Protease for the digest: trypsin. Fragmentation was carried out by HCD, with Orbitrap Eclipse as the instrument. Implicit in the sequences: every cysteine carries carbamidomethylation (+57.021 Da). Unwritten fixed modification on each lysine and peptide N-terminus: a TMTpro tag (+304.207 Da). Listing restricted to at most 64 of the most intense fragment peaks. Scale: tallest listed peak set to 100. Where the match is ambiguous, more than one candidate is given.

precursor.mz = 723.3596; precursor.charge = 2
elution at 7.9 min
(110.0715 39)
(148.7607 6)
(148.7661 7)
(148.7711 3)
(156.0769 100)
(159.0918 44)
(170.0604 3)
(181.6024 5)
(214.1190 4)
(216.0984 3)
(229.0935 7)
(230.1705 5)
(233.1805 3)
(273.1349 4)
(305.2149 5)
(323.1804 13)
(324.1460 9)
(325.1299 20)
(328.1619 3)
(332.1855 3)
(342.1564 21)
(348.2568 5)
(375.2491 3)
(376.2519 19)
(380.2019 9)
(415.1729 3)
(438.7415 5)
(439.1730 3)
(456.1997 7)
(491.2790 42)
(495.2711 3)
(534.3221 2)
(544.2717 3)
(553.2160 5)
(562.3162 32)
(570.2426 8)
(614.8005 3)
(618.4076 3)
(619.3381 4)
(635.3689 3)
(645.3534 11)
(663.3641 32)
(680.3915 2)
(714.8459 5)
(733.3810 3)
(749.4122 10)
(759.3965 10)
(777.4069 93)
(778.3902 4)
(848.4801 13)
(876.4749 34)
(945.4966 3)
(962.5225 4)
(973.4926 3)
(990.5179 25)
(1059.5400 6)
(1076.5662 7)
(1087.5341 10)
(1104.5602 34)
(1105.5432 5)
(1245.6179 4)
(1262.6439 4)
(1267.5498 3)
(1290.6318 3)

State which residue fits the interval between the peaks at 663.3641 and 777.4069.
A gap of 114.0428 fits asparagine (N), residue mass 114.0429.

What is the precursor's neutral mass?
1444.705 Da, calculated as (m/z − 1.00728) × 2.

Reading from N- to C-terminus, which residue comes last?
Histidine, i.e. H.

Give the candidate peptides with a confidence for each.
ADATNVNNWH
Probability: 99%

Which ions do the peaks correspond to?
110.07: Imm-H
156.08: y1
159.09: Imm-W
214.12: internal NV
216.10: internal TN
229.09: internal NN
305.21: cleaved tag
324.15: y2-H2O
328.16: internal NVN
342.16: y2
348.26: a1
376.25: b1
415.17: internal NNW
439.17: y3-NH3
456.20: y3
491.28: b2
534.32: a3
553.22: y4-NH3
562.32: b3
570.24: y4
635.37: a4
645.35: b4-H2O
663.36: b4
714.85: parent-NH3++
749.41: a5
759.40: b5-H2O
777.41: b5
848.48: a6
876.47: b6
962.52: a7
973.49: b7-NH3
990.52: b7
1076.57: a8
1087.53: b8-NH3
1104.56: b8
1262.64: a9
1290.63: b9

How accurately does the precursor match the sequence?
The theoretical value, m/z 723.3583, yields a relative error of +1.8 ppm.